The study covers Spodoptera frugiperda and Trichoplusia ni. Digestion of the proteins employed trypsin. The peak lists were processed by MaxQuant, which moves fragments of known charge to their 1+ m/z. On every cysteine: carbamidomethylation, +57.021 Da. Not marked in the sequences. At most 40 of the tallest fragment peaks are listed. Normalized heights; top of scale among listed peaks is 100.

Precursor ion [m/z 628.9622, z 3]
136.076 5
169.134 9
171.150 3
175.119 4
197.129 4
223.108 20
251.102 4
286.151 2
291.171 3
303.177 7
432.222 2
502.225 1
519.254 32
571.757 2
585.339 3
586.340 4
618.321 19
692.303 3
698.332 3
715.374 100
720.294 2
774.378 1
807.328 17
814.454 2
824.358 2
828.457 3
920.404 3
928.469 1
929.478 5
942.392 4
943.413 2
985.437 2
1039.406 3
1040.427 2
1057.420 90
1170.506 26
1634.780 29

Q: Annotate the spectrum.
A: 175.119: y1; 303.177: y2; 432.222: y3; 519.254: y4; 618.321: y5; 715.374: y6; 828.457: y7; 774.378: y13++; 1634.780: y14; 251.102: b2; 942.392: b8; 1057.420: b9; 1170.506: b10; 286.151: y2-NH3; 502.225: y4-NH3; 1039.406: b9-H2O; 223.108: a2; 169.134: int(PV-CO); 197.129: int(PV); 136.076: imm. Y

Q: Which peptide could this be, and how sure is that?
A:
  SYSGREFDDLPVSEQR, 99%

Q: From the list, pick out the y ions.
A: y1, y2, y3, y4, y5, y6, y7, y13 and y14.